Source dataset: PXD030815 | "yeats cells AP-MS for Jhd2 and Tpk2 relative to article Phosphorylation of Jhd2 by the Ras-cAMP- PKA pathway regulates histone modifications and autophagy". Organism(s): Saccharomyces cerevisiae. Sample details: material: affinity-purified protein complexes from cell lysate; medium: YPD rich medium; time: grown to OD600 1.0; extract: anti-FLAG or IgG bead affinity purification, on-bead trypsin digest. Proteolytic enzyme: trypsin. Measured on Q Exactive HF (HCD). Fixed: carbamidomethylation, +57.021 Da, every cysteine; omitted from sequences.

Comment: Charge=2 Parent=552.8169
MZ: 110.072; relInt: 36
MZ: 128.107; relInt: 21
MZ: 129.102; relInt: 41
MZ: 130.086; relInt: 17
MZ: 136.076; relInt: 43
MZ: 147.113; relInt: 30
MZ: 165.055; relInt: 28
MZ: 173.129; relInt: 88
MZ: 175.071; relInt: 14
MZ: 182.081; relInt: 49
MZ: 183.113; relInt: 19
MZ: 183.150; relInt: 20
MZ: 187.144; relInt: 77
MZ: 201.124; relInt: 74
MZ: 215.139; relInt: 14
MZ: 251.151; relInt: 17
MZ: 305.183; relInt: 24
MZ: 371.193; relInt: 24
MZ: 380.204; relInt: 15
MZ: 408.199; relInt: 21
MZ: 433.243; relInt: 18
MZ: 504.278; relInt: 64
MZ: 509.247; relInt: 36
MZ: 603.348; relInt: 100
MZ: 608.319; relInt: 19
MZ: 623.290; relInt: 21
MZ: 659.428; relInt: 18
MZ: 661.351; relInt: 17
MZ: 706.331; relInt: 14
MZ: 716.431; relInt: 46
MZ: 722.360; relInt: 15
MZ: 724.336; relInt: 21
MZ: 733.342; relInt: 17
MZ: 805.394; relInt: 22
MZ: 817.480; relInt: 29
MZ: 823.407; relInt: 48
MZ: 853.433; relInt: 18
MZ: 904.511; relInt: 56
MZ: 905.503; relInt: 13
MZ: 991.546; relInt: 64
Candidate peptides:
1. ISSTIVAQSAK (0.99)
PTMs: none | Theoretical neutral mass: 1103.6186 Da | Matched intensity: 60% | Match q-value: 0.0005 | Measured neutral mass: 1103.619 Da | Order not shown by the fragments: S9-A10
Fragment annotation: 129.102 y(1)-H2O+, 130.086 y(1)-NH3+, 147.113 y(1)+, 173.129 a(2)+, 175.071 internal-SS, 183.113 b(2)-H2O+, 187.144 internal-TI-CO, 201.124 b(2)+, 215.139 internal-TI, 305.183 y(3)+, 371.193 b(4)-H2O+, 433.243 y(4)+, 504.278 y(5)+, 603.348 y(6)+, 716.431 y(7)+, 817.480 y(8)+, 904.511 y(9)+, 991.546 y(10)+